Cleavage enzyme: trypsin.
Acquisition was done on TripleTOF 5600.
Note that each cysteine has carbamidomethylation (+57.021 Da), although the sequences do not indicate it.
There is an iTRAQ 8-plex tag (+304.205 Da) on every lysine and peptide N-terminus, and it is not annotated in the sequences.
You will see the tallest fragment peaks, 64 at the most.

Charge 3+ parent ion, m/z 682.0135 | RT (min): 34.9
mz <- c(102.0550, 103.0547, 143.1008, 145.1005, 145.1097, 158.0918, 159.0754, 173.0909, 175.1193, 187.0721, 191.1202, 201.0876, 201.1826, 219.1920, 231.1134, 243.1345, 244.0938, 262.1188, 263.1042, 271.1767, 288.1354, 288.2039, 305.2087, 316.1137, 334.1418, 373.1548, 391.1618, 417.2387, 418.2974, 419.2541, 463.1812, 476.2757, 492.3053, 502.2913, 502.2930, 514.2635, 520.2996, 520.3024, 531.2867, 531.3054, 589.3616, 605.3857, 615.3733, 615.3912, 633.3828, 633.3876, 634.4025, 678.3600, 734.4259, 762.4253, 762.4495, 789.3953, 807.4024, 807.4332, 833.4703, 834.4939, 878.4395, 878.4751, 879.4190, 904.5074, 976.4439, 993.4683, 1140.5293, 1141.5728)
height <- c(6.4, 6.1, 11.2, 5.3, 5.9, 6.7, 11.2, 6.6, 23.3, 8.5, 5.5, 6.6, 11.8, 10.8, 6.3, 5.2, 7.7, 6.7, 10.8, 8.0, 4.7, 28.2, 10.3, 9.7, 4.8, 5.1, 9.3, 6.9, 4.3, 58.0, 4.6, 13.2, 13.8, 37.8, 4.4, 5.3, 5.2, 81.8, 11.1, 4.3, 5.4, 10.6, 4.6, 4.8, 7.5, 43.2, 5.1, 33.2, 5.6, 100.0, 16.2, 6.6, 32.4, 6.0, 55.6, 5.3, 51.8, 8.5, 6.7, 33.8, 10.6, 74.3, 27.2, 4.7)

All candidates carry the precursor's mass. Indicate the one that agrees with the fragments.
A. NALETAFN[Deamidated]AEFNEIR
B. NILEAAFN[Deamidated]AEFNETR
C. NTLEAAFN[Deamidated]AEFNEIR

Candidate C, NTLEAAFN[Deamidated]AEFNEIR.

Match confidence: 0.99
Assigned peaks: 762.4253 (b4), 520.3024 (b2), 993.4683 (y8), 419.2541 (b1), 833.4703 (b5), 878.4395 (y7), 633.3876 (b3), 904.5074 (b6), 678.3600 (y5), 807.4024 (y6), 288.2039 (y2), 1140.5293 (y9), 175.1193 (y1), 492.3053 (a2), 159.0754 (int N[Deamidated]A-28), 531.2867 (y4), 263.1042 (int FN[Deamidated]), 605.3857 (a3), 976.4439 (y8-17), 316.1137 (int N[Deamidated]AE), 391.1618 (int EFN), 187.0721 (int N[Deamidated]A), 271.1767 (y2-17), 244.0938 (int NE), 417.2387 (y3), 158.0918 (y1-17), 262.1188 (int FN), 173.0909 (int EA-28), 201.0876 (int EA), 789.3953 (y6-18), 102.0550 (imm E), 514.2635 (y4-17), 243.1345 (int LE), 334.1418 (int AFN[Deamidated]), 615.3733 (b3-18), 463.1812 (int FN[Deamidated]AE), 502.2930 (b2-18)